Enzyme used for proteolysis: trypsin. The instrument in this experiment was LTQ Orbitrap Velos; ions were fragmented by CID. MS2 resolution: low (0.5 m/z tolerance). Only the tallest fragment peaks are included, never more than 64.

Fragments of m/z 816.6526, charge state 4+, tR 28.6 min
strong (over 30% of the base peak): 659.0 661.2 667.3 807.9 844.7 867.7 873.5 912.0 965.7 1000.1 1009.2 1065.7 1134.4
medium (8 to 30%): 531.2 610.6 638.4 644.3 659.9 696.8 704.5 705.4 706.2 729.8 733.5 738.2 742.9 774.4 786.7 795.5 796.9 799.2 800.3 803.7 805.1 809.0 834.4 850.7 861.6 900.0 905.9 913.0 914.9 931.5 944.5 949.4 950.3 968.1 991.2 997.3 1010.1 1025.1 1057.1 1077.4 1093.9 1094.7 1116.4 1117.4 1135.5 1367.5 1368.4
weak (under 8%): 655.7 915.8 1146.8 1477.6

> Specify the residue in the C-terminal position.
Arginine (R).

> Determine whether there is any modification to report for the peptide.
Yes, a TMT 6/10/11-plex tag on the N-terminus, a TMT 6/10/11-plex tag on K2 and N-ethylmaleimide on C6.

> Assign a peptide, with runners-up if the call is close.
(tmt)-GK(tmt)EESC(nem)VPASQETSLGQDTSDPASTR
Chance of being right: 99%
Other possibilities: nothing close

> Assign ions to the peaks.
y5+ = 531.2; b7++ = 659.0; y7+ = 733.5; b9++ = 742.9; b10++ = 786.7; y8+ = 834.4; b11++ = 850.7; b12++ = 914.9; y9-H2O+ = 931.5; y9+ = 949.4; y9+ 13C = 950.3; b13++ = 965.7; b14-H2O++ = 1000.1; b14++ = 1009.2; b15++ = 1065.7; y10+ = 1077.4; y11+ = 1134.4; y11+ 13C = 1135.5; b21++ = 1367.5

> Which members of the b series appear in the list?
b7, b9, b10, b11, b12, b13, b14, b15 and b21.

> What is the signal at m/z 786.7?
Ion: b10++. m/z: 786.7. Corresponds to the first 10 residues (GKEESCVPAS), charge 2+.

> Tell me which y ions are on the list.
y5, y7, y8, y9, y10 and y11.

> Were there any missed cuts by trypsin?
1, C-terminal to K2.